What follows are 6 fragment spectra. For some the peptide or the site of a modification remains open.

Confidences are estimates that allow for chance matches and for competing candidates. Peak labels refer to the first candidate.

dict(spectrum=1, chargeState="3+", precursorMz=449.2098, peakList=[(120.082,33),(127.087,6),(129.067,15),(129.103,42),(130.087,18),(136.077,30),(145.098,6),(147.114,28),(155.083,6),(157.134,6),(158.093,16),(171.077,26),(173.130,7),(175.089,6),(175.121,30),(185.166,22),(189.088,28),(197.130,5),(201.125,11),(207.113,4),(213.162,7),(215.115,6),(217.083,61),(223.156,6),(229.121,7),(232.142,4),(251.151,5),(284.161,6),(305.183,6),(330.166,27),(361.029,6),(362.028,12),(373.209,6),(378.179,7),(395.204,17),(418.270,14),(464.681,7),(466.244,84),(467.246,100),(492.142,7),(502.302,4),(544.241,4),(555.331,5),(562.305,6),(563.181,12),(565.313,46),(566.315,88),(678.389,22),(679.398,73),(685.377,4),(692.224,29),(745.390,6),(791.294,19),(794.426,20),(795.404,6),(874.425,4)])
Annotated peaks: no ion series assigned
Matches: unassigned

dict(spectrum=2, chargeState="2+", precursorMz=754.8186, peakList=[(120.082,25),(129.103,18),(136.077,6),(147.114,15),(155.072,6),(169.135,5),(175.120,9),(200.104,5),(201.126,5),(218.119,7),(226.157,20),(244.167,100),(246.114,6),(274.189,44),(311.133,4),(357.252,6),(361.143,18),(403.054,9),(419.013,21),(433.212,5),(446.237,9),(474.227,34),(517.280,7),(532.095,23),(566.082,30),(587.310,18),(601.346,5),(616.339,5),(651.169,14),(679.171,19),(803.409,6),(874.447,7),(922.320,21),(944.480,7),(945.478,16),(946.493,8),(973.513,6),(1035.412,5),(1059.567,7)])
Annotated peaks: no ion series assigned
Matches: no peptide assigned

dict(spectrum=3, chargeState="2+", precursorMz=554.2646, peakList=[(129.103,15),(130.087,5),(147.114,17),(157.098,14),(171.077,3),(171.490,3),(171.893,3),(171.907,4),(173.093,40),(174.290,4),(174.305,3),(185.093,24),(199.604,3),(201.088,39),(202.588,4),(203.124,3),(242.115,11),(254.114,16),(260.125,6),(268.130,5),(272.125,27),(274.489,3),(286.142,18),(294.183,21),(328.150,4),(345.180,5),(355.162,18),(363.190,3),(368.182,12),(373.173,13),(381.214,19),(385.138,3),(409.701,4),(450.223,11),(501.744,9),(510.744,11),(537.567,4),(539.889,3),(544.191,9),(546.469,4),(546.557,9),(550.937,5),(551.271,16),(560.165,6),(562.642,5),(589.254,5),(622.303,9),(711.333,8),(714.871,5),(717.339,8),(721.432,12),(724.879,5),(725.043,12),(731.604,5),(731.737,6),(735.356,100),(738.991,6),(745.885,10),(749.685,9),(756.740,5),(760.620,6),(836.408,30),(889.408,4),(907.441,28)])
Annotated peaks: no ion series assigned
Matches: no confident match

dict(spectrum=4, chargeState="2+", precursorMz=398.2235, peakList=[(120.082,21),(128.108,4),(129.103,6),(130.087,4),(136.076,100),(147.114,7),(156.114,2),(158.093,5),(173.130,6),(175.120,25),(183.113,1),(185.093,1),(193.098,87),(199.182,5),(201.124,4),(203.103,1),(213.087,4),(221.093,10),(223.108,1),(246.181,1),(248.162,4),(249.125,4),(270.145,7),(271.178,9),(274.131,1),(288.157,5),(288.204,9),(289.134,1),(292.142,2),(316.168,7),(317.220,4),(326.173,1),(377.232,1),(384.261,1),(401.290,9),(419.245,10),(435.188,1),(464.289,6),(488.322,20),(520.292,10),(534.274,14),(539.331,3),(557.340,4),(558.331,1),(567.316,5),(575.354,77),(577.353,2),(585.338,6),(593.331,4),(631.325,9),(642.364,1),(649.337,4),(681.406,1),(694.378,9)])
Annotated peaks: 175.120 is y(1)+ +R | 288.204 is y(2)+ +L | 401.290 is y(3)+ +L | 488.322 is y(4)+ +S | 575.354 is y(5)+ +S | 221.093 is b(2)+ +GY | 158.093 is y(1)-NH3+ | 271.178 is y(2)-NH3+ | 384.261 is y(3)-NH3+ | 557.340 is y(5)-H2O+ | 558.331 is y(5)-NH3+ | 193.098 is a(2)+ | 173.130 is internal-SL-CO | 183.113 is internal-SL-H2O | 201.124 is internal-SL | 270.145 is internal-SSL-H2O | 288.157 is internal-SSL | 136.076 is imm(Y)
Matches:
1. GYSSLLR [probable]
Modifications: none

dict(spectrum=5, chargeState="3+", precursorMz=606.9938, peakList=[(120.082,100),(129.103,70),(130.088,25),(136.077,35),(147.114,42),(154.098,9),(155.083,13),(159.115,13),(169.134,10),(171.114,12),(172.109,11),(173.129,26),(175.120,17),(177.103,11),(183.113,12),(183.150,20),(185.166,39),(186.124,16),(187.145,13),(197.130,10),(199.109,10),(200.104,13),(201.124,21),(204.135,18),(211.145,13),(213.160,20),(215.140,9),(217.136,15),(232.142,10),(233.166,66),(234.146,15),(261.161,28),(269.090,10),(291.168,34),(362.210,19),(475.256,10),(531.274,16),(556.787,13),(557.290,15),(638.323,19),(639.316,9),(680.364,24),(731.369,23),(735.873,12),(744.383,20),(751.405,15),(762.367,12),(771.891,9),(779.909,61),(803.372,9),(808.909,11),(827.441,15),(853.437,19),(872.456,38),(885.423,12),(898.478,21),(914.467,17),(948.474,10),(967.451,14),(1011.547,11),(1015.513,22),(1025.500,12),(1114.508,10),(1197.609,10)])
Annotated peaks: no ion series assigned
Matches: no confident match

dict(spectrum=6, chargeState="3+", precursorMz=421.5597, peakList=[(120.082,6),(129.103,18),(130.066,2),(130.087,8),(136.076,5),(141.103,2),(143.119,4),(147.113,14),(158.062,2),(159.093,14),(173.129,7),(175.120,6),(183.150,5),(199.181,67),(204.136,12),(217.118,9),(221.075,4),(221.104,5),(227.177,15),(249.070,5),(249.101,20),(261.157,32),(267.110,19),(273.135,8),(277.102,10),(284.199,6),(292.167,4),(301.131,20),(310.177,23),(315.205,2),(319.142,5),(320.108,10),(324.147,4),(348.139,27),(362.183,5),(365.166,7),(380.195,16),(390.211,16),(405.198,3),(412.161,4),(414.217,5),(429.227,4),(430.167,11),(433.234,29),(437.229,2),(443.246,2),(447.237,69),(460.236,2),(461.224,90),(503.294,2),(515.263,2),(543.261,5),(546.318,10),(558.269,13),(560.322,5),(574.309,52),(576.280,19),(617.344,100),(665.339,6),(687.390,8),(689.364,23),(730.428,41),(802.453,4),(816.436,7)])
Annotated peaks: no ion series assigned
Matches: none found

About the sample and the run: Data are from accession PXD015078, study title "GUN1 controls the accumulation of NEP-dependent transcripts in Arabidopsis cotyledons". Origin (species): Arabidopsis thaliana. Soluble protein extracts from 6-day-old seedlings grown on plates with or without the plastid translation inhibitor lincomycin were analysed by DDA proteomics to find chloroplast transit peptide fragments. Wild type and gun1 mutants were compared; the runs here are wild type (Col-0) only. Enzyme: trypsin. Instrument: Q Exactive.